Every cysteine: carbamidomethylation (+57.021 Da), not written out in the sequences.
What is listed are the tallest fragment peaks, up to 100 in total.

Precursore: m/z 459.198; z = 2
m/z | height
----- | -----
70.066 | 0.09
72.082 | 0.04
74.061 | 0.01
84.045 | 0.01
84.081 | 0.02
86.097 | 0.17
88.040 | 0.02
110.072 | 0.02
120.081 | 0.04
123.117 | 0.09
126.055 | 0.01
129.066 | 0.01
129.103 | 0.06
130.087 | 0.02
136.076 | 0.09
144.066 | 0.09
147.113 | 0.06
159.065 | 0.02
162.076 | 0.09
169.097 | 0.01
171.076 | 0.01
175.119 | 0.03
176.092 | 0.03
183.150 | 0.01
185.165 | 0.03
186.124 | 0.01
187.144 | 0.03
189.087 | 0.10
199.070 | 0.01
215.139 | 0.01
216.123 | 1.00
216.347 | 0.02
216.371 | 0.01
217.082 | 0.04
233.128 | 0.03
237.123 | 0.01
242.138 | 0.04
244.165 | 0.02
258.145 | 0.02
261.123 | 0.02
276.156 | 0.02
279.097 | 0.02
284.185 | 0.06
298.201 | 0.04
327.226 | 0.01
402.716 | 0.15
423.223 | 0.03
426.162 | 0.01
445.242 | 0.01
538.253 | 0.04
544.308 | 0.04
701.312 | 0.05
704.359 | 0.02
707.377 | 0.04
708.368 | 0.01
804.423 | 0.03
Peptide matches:
#1 DTYDFEK (99%)
Mods: none | Molecular formula: C41H56N8O16 | Intensity explained: 21% | Cleavages seen: 5 of 6 | Source protein: ENTH domain-containing protein (Esi_0080_0032, D7G799) | Protein positions: 87-93 | Species: Ectocarpus siliculosus | Precursor neutral mass: 916.381 Da
Ion assignments: 74.061 (imm. T), 84.045 (imm. E-H2O), 84.081 (imm. K-NH3), 88.040 (a1), 120.081 (imm. F), 129.103 (y1-H2O), 130.087 (y1-NH3), 136.076 (imm. Y), 147.113 (y1), 189.087 (a2), 199.070 (b2-H2O), 217.082 (b2), 258.145 (y2-H2O), 276.156 (y2), 423.223 (y3), 538.253 (y4), 701.312 (y5)
Apparently also in the isolation window: IPYVNSPK (2+, m/z 459.26): 244.165 (y2), 445.242 (y4), 544.308 (y5), 707.377 (y6), 804.423 (y7)

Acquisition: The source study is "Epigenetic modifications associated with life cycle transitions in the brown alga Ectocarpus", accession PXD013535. Sample organism: Ectocarpus siliculosus. Recorded for this sample: strain: Ec32; material: histones from isolated nuclei; extract: acid-extracted histones, SDS-PAGE gel band, protease digest. Protein cleavage by trypsin. Spectra were recorded on Q Exactive HF-X using HCD fragmentation.